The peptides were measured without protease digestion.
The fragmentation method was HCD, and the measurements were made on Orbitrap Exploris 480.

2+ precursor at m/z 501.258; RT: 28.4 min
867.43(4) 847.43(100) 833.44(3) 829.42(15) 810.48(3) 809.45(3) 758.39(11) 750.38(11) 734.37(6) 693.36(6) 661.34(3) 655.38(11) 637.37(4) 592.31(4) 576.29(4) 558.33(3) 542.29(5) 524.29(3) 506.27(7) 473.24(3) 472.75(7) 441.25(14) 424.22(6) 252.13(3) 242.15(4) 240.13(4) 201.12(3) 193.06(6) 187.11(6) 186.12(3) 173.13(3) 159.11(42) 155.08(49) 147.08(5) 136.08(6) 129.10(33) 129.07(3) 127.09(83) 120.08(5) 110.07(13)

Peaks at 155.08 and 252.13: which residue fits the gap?
Measured gap 97.05 versus residue mass 97.05: a match to proline (P).

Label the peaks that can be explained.
y9 (847.43), a2 (127.09), b2 (155.08), y9-H2O (829.42), internal PGTGK (441.25), y8 (750.38), y10++ (472.75), y9++ (424.22), y2 (193.06), y7 (693.36), internal PGTGKT (542.29), y6 (592.31), internal GK (186.12), b9 (809.45), b3 (252.13)

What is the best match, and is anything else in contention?
GPPGTGKTLCA, very strong, 99%